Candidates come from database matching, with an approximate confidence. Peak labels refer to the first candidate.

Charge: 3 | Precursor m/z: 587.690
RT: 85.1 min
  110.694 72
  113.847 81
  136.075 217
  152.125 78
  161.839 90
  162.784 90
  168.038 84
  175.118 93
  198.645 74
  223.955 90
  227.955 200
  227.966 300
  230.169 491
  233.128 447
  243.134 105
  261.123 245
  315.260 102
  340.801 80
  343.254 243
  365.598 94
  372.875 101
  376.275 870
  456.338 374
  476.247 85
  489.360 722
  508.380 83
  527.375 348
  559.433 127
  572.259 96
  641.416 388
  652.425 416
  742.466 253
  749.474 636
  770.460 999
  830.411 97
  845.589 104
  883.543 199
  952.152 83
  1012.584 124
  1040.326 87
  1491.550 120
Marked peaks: 376.28 (y1 +K[TMT6plex]), 489.36 (y2 +I), 652.43 (y3 +Y), 749.47 (y4 +P), 343.25 (b1 +[TMT6plex]-L), 456.34 (b2 +L), 527.38 (b3 +A), 641.42 (b4 +N), 770.46 (b5 +E), 883.54 (b6 +L), 1012.58 (b7 +E), 315.26 (a1), 742.47 (a5), 233.13 (int(PY-CO)), 243.13 (int(EL)), 261.12 (int(PY)), 136.08 (immonium Y), 230.17 (tag ion)
ID: [TMT6plex]-LLANELEPYIK[TMT6plex], confident, 99%
Monoisotopic mass: 1760.0490 Da
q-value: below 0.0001

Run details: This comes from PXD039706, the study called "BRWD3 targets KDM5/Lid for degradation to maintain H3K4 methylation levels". Source species: Drosophila melanogaster. The sample: material: embryos; time: 18-24 h after egg laying; extract: anti-HA immunoprecipitation; mixed conditions: BRWD3-HA IP and Oregon-R control IP, 3 replicates each. Protein digestion was performed with trypsin. Acquired on Orbitrap Fusion with HCD.